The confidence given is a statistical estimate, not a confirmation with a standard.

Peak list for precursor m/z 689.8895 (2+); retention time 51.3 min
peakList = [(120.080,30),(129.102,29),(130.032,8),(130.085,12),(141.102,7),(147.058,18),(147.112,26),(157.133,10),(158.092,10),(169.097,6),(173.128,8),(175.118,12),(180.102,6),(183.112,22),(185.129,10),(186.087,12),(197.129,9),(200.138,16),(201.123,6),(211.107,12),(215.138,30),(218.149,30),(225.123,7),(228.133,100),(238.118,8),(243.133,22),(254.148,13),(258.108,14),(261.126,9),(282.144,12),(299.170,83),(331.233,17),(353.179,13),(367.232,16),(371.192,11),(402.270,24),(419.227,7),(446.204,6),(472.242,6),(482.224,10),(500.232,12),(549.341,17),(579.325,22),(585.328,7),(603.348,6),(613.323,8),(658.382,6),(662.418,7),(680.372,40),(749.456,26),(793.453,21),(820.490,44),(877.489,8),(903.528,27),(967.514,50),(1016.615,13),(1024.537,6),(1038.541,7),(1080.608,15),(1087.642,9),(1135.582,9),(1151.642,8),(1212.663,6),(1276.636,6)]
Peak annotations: y1 +K 147.112 | y2 +A 218.149 | y3 +L 331.233 | y4 +A 402.270 | y5 +F 549.341 | y6 +L 662.418 | y7 +S 749.456 | y8 +A 820.490 | y10 +LM(+15.99) 1080.608 | y11 +A 1151.642 | b2 +LN 228.133 | b3 +A 299.170 | y1-H2O 129.102 | y1-NH3 130.085 | y2-NH3 201.123 | y9-CH4SO 903.528 | y10-CH4SO 1016.615 | y11-CH4SO 1087.642 | b2-NH3 211.107 | b3-NH3 282.144 | a2 200.138 | internal AL-CO 157.133 | internal NA-CO 158.092 | internal AL 185.129 | internal NA 186.087 | internal LM(+15.99) 261.126 | internal ASLF 419.227 | internal NALM(+15.99) 446.204 | imm. F 120.080
Proposed peptide: LNALM(+15.99)ASLFALAK
Confidence in the match: 0.99
Alternatives: none
Modifications: oxidation on M5; Elemental formula: C63H107N15O17S; Theoretical neutral mass: 1377.7690 Da; Precursor mass error: -3.3 ppm; Explained intensity: 58%; Cleavages seen: 10 of 12; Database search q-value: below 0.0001; Measured neutral mass: 1377.764 Da; Order not shown by the fragments: L1-N2, L4-M5

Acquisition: The digesting enzyme was trypsin. Data were collected with HCD fragmentation on Orbitrap Exploris 480.